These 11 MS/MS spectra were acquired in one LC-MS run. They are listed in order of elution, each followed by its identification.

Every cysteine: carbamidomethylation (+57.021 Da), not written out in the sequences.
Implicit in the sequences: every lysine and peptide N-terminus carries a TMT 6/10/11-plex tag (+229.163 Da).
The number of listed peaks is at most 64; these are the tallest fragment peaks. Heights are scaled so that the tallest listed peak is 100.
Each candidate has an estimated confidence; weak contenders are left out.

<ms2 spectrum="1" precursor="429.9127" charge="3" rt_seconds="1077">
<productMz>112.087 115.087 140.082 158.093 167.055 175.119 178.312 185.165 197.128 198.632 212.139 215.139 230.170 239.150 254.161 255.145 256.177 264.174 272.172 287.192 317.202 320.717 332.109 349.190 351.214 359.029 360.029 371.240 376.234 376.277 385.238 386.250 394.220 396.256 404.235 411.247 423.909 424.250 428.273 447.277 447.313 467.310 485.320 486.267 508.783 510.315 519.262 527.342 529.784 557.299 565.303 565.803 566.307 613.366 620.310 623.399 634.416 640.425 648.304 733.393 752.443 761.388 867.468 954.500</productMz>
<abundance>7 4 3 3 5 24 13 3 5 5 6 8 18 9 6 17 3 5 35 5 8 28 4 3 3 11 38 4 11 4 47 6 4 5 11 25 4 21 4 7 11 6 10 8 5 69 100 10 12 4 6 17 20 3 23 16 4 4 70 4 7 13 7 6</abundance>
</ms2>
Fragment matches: 175.119 y1 | 272.172 y2 | 428.273 y3 | 527.342 y4 | 264.174 y4 2+ | 640.425 y5 | 320.717 y5 2+ | 385.238 y6 2+ | 486.267 y8 2+ | 317.202 b1 | 404.235 b2 | 519.262 b3 | 648.304 b4 | 761.388 b5 | 508.783 b7 2+ | 158.093 y1-NH3 | 254.161 y2-H2O | 255.145 y2-NH3 | 411.247 y3-NH3 | 510.315 y4-NH3 | 623.399 y5-NH3 | 752.443 y6-NH3 | 867.468 y7-NH3 | 954.500 y8-NH3 | 620.310 a4 | 733.393 a5 | 423.909 parent-H2O 3+ | 256.177 internal VR | 332.109 internal SDE | 112.087 immonium R-NH3 | 230.170 cleaved tag
Rank 1: SSDEIVRPR
Confidence: 99%
Modified residues: only the fixed ones
Error: +1.3 ppm

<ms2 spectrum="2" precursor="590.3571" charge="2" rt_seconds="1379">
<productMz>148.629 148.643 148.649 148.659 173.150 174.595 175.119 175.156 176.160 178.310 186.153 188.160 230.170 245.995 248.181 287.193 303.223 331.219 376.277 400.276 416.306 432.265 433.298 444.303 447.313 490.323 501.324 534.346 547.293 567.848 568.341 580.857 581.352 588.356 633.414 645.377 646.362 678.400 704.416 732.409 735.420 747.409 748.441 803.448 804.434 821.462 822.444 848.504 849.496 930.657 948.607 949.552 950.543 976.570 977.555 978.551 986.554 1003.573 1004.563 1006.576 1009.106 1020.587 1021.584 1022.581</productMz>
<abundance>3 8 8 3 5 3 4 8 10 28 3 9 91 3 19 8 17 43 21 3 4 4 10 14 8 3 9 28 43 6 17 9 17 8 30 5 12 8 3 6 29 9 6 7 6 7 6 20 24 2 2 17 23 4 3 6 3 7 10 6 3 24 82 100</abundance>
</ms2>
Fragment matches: 376.277 y1 | 433.298 y2 | 534.346 y3 | 633.414 y4 | 748.441 y5 | 849.496 y6 | 331.219 b1 | 432.265 b2 | 547.293 b3 | 646.362 b4 | 747.409 b5 | 804.434 b6 | 303.223 a1 | 581.352 parent-H2O 2+ | 230.170 cleaved tag
Rank 1: TTDVTGK
Confidence: 90%
Modified residues: only the fixed ones
Error: +7.1 ppm
Probably mixed in: TLGSGSAK [z=2] - 444.303 b2 | 447.313 y2 | 501.324 b3 | 588.356 b4 | 645.377 b5 | 678.400 y5 | 732.409 b6 | 735.420 y6 | 803.448 b7 | 848.504 y7

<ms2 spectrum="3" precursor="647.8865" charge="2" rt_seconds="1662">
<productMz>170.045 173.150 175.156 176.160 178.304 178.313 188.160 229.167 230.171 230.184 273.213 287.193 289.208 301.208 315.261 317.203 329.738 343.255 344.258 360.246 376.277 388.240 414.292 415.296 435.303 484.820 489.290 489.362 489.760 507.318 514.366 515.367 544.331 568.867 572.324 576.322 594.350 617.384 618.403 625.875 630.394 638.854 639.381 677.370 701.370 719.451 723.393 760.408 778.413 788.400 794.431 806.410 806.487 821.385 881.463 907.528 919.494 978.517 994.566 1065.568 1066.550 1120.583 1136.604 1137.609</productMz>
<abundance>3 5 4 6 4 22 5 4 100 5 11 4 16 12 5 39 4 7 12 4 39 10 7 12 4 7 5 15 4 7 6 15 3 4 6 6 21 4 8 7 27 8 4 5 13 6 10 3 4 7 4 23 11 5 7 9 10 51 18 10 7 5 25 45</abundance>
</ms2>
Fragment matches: 376.277 y1 | 489.362 y2 | 618.403 y3 | 719.451 y4 | 806.487 y5 | 907.528 y6 | 994.566 y7 | 301.208 b1 | 388.240 b2 | 489.290 b3 | 576.322 b4 | 677.370 b5 | 806.410 b6 | 919.494 b7 | 788.400 b6-H2O | 273.213 a1 | 360.246 a2 | 778.413 a6 | 230.171 cleaved tag
Rank 1: ASTSTELK
Confidence: 99%
Modified residues: only the fixed ones
Error: +3.0 ppm
Probably mixed in: SPSAESMK [z=2] - 507.318 y2 | 572.324 b4 | 594.350 y3 | 701.370 b5 | 723.393 y4 | 794.431 y5 | 881.463 y6 | 978.517 y7

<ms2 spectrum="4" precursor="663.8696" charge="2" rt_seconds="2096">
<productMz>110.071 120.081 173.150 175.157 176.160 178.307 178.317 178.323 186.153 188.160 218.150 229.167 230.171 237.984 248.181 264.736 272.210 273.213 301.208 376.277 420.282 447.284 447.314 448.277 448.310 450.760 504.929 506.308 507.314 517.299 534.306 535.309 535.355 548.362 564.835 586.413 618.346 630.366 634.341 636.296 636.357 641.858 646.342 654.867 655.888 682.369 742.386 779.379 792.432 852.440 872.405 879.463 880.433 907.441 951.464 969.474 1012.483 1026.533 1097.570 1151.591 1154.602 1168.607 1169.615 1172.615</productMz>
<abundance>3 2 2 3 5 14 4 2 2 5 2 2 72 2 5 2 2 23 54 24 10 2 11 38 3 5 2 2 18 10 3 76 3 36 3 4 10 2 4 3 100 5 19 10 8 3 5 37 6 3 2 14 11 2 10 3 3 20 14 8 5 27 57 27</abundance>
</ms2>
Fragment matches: 376.277 y1 | 447.314 y2 | 548.362 y3 | 792.432 y5 | 879.463 y6 | 1026.533 y7 | 301.208 b1 | 448.277 b2 | 535.309 b3 | 779.379 b5 | 880.433 b6 | 951.464 b7 | 517.299 b3-H2O | 646.342 b4-H2O | 273.213 a1 | 420.282 a2 | 507.314 a3 | 654.867 parent-H2O 2+ | 120.081 immonium F | 230.171 cleaved tag
Rank 1: AFSEDTAK
Confidence: 99%
Modified residues: only the fixed ones
Error: +1.0 ppm

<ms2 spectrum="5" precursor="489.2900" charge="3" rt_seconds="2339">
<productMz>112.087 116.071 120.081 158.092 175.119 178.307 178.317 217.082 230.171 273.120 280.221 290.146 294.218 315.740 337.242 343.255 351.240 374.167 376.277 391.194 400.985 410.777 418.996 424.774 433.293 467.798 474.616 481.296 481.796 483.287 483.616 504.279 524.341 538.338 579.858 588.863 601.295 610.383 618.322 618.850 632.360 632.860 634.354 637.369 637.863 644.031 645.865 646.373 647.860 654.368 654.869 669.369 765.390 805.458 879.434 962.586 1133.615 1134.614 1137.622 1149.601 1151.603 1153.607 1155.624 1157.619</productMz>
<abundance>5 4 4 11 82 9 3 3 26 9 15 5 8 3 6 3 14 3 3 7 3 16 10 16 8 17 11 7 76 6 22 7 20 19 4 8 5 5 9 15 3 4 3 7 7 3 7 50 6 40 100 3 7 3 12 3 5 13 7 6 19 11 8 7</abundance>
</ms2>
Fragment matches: 175.119 y1 | 290.146 y2 | 391.194 y3 | 504.279 y4 | 618.322 y5 | 765.390 y6 | 879.434 y7 | 294.218 b1 2+ | 351.240 b2 2+ | 424.774 b3 2+ | 962.586 b4 | 481.796 b4 2+ | 538.338 b5 2+ | 588.863 b6 2+ | 646.373 b7 2+ | 158.092 y1-NH3 | 273.120 y2-NH3 | 374.167 y3-NH3 | 601.295 y5-NH3 | 579.858 b6-H2O 2+ | 637.369 b7-H2O 2+ | 637.863 b7-NH3 2+ | 483.287 parent-H2O 3+ | 483.616 parent-NH3 3+ | 217.082 internal TD | 112.087 immonium R-NH3 | 120.081 immonium F | 230.171 cleaved tag
Rank 1: KNFNITDR
Confidence: 99%
Modified residues: only the fixed ones
Error: +1.8 ppm

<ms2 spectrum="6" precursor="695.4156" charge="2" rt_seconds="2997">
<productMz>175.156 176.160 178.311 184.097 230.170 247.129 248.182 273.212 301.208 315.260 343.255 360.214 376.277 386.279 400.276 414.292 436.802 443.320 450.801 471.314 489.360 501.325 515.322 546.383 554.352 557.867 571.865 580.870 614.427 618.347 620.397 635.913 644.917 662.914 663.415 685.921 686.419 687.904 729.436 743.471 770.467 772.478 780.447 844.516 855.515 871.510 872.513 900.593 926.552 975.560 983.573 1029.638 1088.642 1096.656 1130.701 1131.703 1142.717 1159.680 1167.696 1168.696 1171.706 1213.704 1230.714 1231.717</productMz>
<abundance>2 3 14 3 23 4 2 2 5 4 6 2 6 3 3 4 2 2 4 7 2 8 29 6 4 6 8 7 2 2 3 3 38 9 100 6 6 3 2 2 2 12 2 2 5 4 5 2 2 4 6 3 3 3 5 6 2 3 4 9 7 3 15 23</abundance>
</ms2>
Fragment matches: 376.277 y1 | 489.360 y2 | 546.383 y3 | 772.478 y5 | 343.255 b1 | 400.276 b2 | 471.314 b3 | 618.347 b4 | 855.515 y6-CH4SO | 926.552 y7-CH4SO | 983.573 y8-CH4SO | 554.352 b4-CH4SO | 780.447 b6-CH4SO | 315.260 a1 | 443.320 a3 | 663.415 parent-CH4SO 2+ | 230.170 cleaved tag
Rank 1: LGAM[+15.9949]PEGLK
Confidence: 90%
Modified residues: oxidation on M4
Error: +4.6 ppm

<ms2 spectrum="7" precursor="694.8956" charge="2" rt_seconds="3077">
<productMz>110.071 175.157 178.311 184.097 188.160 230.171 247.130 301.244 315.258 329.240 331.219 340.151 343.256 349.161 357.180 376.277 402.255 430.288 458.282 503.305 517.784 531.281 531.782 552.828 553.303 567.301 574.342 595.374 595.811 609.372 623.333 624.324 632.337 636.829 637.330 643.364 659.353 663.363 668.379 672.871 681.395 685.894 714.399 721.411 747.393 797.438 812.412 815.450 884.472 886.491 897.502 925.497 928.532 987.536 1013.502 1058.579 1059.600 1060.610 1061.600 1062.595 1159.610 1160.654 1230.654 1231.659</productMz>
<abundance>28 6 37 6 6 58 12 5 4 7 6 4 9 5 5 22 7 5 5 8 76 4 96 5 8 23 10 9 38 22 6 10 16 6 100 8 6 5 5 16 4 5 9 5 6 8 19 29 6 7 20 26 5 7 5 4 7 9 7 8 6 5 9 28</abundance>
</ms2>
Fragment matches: 376.277 y1 | 668.379 y3 | 815.450 y4 | 886.491 y5 | 987.536 y6 | 1058.579 y7 | 331.219 b1 | 402.255 b2 | 503.305 b3 | 574.342 b4 | 721.411 b5 | 884.472 b6 | 797.438 y4-H2O | 685.894 parent-H2O 2+ | 230.171 cleaved tag
Rank 1: TATAFYEK
Confidence: 90%
Modified residues: only the fixed ones
Error: +1.0 ppm

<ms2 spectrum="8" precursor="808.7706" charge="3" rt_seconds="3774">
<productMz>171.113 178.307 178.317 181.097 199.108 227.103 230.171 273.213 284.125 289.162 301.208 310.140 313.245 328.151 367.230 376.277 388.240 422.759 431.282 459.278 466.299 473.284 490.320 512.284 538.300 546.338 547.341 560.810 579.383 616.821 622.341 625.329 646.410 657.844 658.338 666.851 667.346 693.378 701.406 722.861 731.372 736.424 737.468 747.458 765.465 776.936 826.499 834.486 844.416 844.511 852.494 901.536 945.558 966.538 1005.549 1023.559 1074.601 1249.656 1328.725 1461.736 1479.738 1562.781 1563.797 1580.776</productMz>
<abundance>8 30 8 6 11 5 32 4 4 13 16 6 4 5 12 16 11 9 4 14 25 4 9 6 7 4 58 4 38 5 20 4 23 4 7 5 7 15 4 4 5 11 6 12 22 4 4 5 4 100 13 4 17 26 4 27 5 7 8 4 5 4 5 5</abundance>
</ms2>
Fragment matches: 376.277 y1 | 490.320 y2 | 547.341 y3 | 646.410 y4 | 747.458 y5 | 844.511 y6 | 422.759 y6 2+ | 945.558 y7 | 473.284 y7 2+ | 1074.601 y8 | 367.230 b1 | 466.299 b2 | 579.383 b3 | 765.465 b4 | 852.494 b5 | 966.538 b6 | 1023.559 b7 | 512.284 b7 2+ | 560.810 b8 2+ | 1249.656 b9 | 625.329 b9 2+ | 1479.738 b11 | 826.499 y6-H2O | 834.486 b5-H2O | 1005.549 b7-H2O | 616.821 b9-NH3 2+ | 666.851 b10-H2O 2+ | 667.346 b10-NH3 2+ | 1461.736 b11-H2O | 731.372 b11-H2O 2+ | 1562.781 b12-H2O | 737.468 a4 | 171.113 internal TP-CO | 181.097 internal TP-H2O | 199.108 internal TP | 227.103 internal PE | 284.125 internal GPE | 310.140 internal PET-H2O | 328.151 internal PET | 230.171 cleaved tag | 1563.797 b12-H2O 13C
Rank 1: HVLWSNGPETETPTVGNK
Confidence: 99%
Modified residues: only the fixed ones
Error: +2.0 ppm

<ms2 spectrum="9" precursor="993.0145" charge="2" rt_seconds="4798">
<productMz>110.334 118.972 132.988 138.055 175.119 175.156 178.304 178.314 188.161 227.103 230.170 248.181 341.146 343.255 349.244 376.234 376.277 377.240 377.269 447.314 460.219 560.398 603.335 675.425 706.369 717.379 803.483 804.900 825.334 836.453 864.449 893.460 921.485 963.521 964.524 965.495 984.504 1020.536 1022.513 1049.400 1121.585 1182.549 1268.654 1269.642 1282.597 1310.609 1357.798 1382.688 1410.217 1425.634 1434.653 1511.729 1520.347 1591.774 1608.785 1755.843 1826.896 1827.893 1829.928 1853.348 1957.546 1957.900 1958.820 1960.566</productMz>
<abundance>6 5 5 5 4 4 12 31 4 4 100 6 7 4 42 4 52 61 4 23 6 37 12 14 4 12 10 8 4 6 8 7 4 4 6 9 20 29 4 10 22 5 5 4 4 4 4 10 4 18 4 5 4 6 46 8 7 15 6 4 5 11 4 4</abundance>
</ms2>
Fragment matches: 376.277 y1 | 447.314 y2 | 560.398 y3 | 675.425 y4 | 803.483 y5 | 963.521 y6 | 1020.536 y7 | 1121.585 y8 | 1268.654 y9 | 1382.688 y10 | 1511.729 y11 | 1608.785 y12 | 804.900 y12 2+ | 377.240 b1 | 603.335 b3 | 717.379 b4 | 864.449 b5 | 965.495 b6 | 1022.513 b7 | 1182.549 b8 | 1310.609 b9 | 1425.634 b10 | 1591.774 y12-NH3 | 349.244 a1 | 836.453 a5 | 984.504 parent-NH3 2+ | 227.103 internal PE | 341.146 internal PEN | 230.170 cleaved tag
Rank 1: FPENFTGCQDLAK
Confidence: 99%
Modified residues: only the fixed ones
Error: +0.7 ppm
From protein: Photosystem I reaction center subunit N, chloroplastic (PSAN, P49107)

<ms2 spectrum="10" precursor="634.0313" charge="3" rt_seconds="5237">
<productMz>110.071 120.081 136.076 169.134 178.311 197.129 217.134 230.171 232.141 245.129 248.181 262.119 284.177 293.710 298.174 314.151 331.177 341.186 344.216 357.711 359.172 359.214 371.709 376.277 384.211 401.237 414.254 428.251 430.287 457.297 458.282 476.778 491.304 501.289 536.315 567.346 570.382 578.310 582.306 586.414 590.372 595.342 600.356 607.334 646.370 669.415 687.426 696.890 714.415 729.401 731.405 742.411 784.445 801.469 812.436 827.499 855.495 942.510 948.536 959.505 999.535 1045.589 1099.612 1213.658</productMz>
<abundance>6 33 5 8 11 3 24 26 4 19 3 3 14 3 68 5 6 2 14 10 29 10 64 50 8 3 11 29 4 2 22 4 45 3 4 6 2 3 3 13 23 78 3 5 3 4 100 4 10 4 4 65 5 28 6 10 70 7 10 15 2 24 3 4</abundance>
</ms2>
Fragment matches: 376.277 y1 | 491.304 y2 | 590.372 y3 | 687.426 y4 | 344.216 y4 2+ | 801.469 y5 | 401.237 y5 2+ | 948.536 y6 | 1045.589 y7 | 359.214 b1 | 458.282 b2 | 595.342 b3 | 298.174 b3 2+ | 742.411 b4 | 371.709 b4 2+ | 855.495 b5 | 428.251 b5 2+ | 476.778 b6 2+ | 1099.612 b7 | 1213.658 b8 | 607.334 b8 2+ | 669.415 y4-H2O | 784.445 y5-NH3 | 430.287 a2 | 567.346 a3 | 714.415 a4 | 827.499 a5 | 169.134 internal PV-CO | 197.129 internal PV | 217.134 internal PF-CO | 245.129 internal PF | 262.119 internal FN | 359.172 internal PFN | 110.071 immonium H | 120.081 immonium F | 230.171 cleaved tag
Rank 1: EVHFLPFNPVDK
Confidence: 99%
Modified residues: only the fixed ones
Error: +3.2 ppm

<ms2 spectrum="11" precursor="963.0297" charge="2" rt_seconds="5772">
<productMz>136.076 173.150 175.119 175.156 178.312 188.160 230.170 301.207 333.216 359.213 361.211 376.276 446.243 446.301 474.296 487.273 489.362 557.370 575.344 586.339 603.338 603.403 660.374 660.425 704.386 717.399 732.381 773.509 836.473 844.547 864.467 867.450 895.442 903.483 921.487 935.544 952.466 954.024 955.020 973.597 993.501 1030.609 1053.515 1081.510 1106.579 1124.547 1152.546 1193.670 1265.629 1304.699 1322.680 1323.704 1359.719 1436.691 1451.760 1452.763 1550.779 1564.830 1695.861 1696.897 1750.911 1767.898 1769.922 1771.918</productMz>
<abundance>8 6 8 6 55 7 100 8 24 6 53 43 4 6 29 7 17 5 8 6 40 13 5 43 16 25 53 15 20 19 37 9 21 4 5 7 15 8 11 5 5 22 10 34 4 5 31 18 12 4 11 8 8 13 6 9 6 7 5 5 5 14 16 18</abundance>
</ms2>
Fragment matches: 376.276 y1 | 489.362 y2 | 603.403 y3 | 660.425 y4 | 773.509 y5 | 844.547 y6 | 973.597 y7 | 1030.609 y8 | 1193.670 y9 | 1451.760 y11 | 361.211 b1 | 474.296 b2 | 603.338 b3 | 732.381 b4 | 895.442 b5 | 952.466 b6 | 1081.510 b7 | 1152.546 b8 | 1265.629 b9 | 1436.691 b11 | 1304.699 y10-H2O | 333.216 a1 | 446.301 a2 | 575.344 a3 | 704.386 a4 | 867.450 a5 | 1053.515 a7 | 1124.547 a8 | 954.024 parent-H2O 2+ | 136.076 immonium Y | 230.170 cleaved tag | 1452.763 y11 13C
Rank 1: MLEEYGEALGNLK
Confidence: 99%
Modified residues: only the fixed ones
Error: +3.5 ppm

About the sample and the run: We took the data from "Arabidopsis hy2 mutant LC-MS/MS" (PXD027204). The sample originates from Arabidopsis thaliana. The sample: strain: Col-4; material: seedlings; genotype: wild type; medium: half-strength Murashige and Skoog, 1% sucrose, agar; fraction: 5. Proteins were cut into peptides with trypsin. The mass spectrometer used was Orbitrap Fusion Lumos, with HCD as the fragmentation method.